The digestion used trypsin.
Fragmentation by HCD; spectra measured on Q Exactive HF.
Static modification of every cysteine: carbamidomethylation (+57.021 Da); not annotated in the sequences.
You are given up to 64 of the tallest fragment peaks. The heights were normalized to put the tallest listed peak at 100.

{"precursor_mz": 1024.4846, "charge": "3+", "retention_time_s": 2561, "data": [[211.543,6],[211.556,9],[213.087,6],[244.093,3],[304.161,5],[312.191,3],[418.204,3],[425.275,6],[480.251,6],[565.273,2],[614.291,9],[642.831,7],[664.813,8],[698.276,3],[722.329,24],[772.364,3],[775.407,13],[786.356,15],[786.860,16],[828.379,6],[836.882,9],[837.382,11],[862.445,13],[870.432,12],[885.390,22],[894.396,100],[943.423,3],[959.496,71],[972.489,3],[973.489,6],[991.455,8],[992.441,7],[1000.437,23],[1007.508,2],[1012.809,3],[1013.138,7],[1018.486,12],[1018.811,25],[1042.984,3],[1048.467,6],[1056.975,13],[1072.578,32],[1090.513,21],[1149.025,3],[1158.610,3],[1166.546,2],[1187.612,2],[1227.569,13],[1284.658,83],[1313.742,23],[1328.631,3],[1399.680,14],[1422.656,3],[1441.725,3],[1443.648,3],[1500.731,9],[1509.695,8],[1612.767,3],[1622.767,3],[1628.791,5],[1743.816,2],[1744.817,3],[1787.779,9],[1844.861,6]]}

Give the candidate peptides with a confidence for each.
NEVERIEGYHTDQTDPDLPSPLFNER, probability 99%

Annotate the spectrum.
mz,ion
894.40,b15²⁺
1284.66,y11
959.50,y8
1072.58,y9
1018.81,precursor-NH3³⁺
722.33,b12²⁺
1000.44,b17²⁺
885.39,b15-H2O²⁺
1090.51,b9
786.86,b13²⁺ iso1
786.36,b13²⁺
1399.68,y12
862.45,y7
1227.57,b10
775.41,y6
1056.98,b18²⁺
870.43,b7
1018.49,precursor-H2O³⁺
837.38,b14²⁺ iso1
1787.78,b15
1500.73,y13
836.88,b14²⁺
614.29,b10²⁺
991.46,y17²⁺
664.81,b11²⁺
642.83,y11²⁺
1048.47,b18-NH3²⁺
480.25,y8²⁺
1844.86,y16
213.09,int DP
1628.79,y14
304.16,y2
244.09,b2
1149.03,b20²⁺
1328.63,b11
1744.82,y15 iso1
1443.65,b12
418.20,y3
1187.61,y10
1743.82,y15
565.27,y4

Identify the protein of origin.
Fructose-1,6-bisphosphatase class 1 2 (fbp2, P19911), residues 332 to 357.

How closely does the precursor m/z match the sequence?
m/z (calc) = 1024.4829; error = +1.7 ppm.